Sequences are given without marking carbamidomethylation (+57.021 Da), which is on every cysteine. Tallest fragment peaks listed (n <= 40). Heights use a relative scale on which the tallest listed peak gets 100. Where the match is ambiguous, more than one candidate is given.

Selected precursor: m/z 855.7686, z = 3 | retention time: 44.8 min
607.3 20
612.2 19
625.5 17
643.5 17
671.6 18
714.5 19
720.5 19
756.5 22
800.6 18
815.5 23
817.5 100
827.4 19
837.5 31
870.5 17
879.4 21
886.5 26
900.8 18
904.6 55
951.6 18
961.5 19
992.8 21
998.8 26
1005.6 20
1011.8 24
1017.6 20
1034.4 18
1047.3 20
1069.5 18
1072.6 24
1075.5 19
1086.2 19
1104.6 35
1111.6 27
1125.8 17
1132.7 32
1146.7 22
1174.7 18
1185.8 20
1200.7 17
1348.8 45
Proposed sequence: AMLSPSGPEYALSEDLSPLLTFAR
ID confidence: highly likely
Other possibilities: n/a
Formula: C115H181N27O37S | Monoisotopic mass: 2564.2832 Da | Error: +0.3 ppm | Bond coverage: 11 of 23 | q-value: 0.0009
Peaks accounted for:
607.3 20 y5+
612.2 19 unassigned
625.5 17 unassigned
643.5 17 unassigned
671.6 18 unassigned
714.5 19 unassigned
720.5 19 y6+
756.5 22 unassigned
800.6 18 y7-NH3+
815.5 23 unassigned
817.5 100 y7+
827.4 19 unassigned
837.5 31 unassigned
870.5 17 b9+
879.4 21 unassigned
886.5 26 unassigned
900.8 18 unassigned
904.6 55 y8+
951.6 18 unassigned
961.5 19 y17++
992.8 21 unassigned
998.8 26 unassigned
1005.6 20 unassigned
1011.8 24 unassigned
1017.6 20 y9+
1034.4 18 unassigned
1047.3 20 unassigned
1069.5 18 unassigned
1072.6 24 unassigned
1075.5 19 unassigned
1086.2 19 unassigned
1104.6 35 b11+
1111.6 27 unassigned
1125.8 17 y21++
1132.7 32 y10+
1146.7 22 unassigned
1174.7 18 unassigned
1185.8 20 unassigned
1200.7 17 unassigned
1348.8 45 y12+

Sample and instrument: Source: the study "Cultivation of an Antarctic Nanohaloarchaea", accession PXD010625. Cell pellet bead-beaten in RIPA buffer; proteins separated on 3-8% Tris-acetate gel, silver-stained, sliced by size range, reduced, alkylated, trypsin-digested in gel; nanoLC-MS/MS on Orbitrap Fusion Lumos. Sample conditions: run type: fraction series; organism: Candidatus Nanohaloarchaeum antarcticus with Halorubrum lacusprofundi (enrichment co-culture); material: cells (whole cell protein extract); extract: SDS-PAGE gel slice, in-gel trypsin digest; fraction: gel slice below 52 kDa. Peptides were produced with trypsin as the protease. The measurements were made on Orbitrap Fusion Lumos. Low-resolution MS/MS; allow 0.5 m/z on fragment masses.